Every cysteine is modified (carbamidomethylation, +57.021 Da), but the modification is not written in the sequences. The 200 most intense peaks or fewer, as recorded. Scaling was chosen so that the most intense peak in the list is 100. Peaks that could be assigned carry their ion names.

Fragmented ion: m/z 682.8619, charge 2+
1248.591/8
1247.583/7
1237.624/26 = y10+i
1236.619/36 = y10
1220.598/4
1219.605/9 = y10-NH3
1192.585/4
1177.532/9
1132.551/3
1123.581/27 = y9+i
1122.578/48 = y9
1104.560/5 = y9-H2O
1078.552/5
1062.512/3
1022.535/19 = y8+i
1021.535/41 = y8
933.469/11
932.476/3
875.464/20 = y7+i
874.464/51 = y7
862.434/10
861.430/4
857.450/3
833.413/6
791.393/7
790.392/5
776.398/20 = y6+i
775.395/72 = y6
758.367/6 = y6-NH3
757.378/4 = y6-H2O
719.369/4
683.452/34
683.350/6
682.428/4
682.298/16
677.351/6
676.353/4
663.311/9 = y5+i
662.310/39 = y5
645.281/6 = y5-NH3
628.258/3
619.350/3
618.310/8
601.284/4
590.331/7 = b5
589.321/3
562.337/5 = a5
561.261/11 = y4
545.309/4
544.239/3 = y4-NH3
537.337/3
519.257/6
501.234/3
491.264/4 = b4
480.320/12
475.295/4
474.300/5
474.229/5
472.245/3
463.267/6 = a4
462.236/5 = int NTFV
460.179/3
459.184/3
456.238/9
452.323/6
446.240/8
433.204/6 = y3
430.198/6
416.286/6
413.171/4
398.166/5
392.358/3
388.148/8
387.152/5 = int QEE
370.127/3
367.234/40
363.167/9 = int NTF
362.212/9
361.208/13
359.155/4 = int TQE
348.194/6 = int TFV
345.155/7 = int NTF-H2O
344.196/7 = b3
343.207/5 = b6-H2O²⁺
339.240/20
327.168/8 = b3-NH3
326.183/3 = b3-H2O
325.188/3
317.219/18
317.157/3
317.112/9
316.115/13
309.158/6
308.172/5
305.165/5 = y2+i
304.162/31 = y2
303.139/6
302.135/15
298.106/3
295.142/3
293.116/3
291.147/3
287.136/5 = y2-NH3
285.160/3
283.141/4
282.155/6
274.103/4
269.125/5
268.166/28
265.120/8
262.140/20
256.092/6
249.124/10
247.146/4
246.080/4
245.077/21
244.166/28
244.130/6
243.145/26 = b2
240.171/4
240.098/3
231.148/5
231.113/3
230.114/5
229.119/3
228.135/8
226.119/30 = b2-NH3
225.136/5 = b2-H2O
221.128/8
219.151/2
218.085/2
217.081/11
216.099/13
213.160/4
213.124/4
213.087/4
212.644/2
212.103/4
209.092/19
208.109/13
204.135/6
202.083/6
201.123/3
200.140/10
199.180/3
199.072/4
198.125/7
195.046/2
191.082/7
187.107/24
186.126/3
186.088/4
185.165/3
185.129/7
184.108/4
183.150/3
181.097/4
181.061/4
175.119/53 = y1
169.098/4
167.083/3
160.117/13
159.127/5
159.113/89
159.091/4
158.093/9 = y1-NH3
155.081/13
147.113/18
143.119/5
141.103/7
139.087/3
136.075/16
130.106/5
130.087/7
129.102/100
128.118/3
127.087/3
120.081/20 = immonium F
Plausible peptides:
1. KNTFVLTQEER: confident
Molecular formula: C59H97N17O20
Calculated monoisotopic mass: 1363.7096 Da
Bond coverage: 10 of 10
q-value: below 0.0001
Protein match: NADH-quinone oxidoreductase subunit E (nuoE, B4EZC7)
Position in protein: 24-34
Protein's organism: Proteus mirabilis
Neutral mass: 1363.709 Da
Likely co-fragmented peptide: SVDEAANSDIVDK (2+), giving y1 at 147.11; b2 at 187.11; y2 at 262.14; b3 at 302.14; y3 at 361.21; y5 at 589.32; y6 at 676.35; y7 at 790.39; y8 at 861.43

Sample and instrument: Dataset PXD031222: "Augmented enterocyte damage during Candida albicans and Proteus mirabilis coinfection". Species listed for the study: Candida albicans and Proteus mirabilis HI4320. The sample: strain: HI4320; medium: KBM cell culture medium; treatment: none (unconditioned medium); time: 5 h. Cleaved with trypsin. Spectra from Q Exactive HF.